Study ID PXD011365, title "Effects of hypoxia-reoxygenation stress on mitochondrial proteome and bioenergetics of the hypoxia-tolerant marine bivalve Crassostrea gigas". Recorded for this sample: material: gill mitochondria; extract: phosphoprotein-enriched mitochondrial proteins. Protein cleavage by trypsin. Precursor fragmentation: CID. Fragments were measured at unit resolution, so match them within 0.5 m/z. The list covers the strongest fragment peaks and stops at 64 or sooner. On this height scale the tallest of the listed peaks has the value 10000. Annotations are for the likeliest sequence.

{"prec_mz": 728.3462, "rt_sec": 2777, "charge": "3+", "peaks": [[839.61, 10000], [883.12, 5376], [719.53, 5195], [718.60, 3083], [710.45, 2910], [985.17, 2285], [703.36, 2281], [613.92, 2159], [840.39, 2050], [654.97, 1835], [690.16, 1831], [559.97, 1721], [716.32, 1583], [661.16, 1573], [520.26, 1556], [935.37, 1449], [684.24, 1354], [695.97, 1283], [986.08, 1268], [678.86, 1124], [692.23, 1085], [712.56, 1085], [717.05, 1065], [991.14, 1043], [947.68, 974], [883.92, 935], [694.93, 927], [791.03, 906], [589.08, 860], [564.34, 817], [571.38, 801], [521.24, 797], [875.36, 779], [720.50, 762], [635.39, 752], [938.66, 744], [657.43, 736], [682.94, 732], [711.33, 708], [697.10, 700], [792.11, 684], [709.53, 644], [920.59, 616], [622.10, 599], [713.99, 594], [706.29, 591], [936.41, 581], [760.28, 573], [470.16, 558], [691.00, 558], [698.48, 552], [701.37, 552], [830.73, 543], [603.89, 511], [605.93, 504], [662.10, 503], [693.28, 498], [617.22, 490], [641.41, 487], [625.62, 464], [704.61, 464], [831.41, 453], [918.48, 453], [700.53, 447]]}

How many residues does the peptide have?
Residues: 20.

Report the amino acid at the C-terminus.
Arginine, R.

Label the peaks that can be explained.
y10++	571.38
y16+++	589.08
y11++	635.39
b12++	654.97
y18+++	661.16
y19+++	690.16
y12++	692.23
b13-H2O++	703.36
b13++	712.56
y7	760.28
y14++	791.03
y15++	839.61
y8	875.36
y16++	883.12
y17++	947.68
y18++	991.14

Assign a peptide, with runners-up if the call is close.
- DSSESPPTIKHEDENITGAR - 99%

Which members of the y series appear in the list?
y7, y8, y10, y11, y12, y14, y15, y16, y17, y18 and y19.

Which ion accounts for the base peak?
m/z 839.61 is y15++: the last 15 residues (PPTIKHEDENITGAR), charge 2+.

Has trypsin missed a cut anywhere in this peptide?
1; cleavage was missed after K10.

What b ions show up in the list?
b12 and b13.